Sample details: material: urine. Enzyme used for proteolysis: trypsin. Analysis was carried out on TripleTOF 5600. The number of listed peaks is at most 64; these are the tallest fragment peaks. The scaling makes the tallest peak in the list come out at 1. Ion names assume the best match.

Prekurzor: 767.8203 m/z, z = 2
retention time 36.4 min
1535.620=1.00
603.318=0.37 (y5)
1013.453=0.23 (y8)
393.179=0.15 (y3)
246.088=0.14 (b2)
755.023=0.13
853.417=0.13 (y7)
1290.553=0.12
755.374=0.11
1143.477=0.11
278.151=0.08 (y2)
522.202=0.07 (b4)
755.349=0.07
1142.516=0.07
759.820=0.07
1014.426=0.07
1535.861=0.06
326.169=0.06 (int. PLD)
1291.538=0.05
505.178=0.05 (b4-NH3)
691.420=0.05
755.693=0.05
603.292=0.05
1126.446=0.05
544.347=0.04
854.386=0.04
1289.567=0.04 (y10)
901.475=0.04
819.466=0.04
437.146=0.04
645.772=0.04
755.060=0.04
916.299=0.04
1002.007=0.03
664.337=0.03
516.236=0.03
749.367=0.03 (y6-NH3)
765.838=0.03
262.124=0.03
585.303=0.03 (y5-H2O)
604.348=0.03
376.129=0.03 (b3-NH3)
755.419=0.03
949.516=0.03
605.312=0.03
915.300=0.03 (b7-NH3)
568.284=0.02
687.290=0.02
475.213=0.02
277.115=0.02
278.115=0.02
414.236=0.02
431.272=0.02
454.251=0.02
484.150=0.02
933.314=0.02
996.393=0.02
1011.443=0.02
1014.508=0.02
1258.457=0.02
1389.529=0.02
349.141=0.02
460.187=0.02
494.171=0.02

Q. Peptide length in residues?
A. Its length is 12 residues.

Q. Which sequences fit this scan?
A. MNFEC(cam)SYPLDMK (0.99)

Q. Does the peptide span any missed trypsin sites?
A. Missed sites: 0.

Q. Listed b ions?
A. b2 and b4.

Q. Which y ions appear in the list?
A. y2, y3, y5, y7, y8 and y10.

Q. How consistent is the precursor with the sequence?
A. The mass error is -2.7 ppm, as the calculated m/z is 767.8224.